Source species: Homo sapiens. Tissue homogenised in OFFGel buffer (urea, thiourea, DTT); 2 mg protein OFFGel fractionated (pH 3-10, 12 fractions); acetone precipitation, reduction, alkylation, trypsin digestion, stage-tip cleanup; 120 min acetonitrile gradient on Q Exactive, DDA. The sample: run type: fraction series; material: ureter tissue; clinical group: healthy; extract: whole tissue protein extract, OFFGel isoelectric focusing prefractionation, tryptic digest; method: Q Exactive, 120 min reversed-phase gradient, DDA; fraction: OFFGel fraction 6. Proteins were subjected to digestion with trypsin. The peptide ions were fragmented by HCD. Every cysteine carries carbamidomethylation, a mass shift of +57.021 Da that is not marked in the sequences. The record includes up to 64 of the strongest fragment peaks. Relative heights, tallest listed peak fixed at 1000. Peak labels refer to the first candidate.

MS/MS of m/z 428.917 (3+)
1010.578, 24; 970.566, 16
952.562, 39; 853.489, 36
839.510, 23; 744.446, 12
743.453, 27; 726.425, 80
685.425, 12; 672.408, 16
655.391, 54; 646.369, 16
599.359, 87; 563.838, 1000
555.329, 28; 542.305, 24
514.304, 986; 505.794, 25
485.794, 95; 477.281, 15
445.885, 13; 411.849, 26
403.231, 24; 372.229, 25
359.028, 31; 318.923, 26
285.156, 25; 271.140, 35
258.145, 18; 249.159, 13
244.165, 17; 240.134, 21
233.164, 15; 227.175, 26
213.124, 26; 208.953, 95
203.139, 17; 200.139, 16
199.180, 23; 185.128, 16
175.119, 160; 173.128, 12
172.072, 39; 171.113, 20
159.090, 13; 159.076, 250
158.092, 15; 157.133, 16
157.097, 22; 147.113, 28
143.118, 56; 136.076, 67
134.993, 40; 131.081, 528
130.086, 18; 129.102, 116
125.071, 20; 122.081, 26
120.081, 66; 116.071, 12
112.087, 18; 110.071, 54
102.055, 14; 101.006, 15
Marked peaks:
y10^2 563.838
y9^2 514.304
a2 131.081
b2 159.076
y1 175.119
int(VG-CO) 129.102
y8^2 485.794
y11^2 599.359
int(AV-CO) 143.118
y5-NH3 655.391
y8-H2O 952.562
int(GN) 172.072
int(VGN) 271.140
y10-NH3^2 555.329
y6 743.453
int(GNL) 285.156
y9-NH3^2 505.794
y6^2 372.229
y4-NH3 542.305
y3 403.231
y9-NH3 1010.578
y7-NH3 839.510
int(VG) 157.097
b3-H2O 240.134
int(AV) 171.113
imm R-NH3 112.087
b3 258.145
int(LA) 185.128
int(LA-CO) 157.133
y8-NH3^2 477.281
y1-NH3 158.092
imm E 102.055
Best candidate: SAVGNLALRVER
Posterior probability: 99%
Modified residues: none
Calculated monoisotopic mass: 1283.7310 Da
Explained intensity: 81%
Protein match: Olfactomedin-like protein 1 (OLFML1, Q6UWY5)
Location: 83-94
Taxon: Homo sapiens
Order taken from the database: N5-L6, A7-R9, V10-E11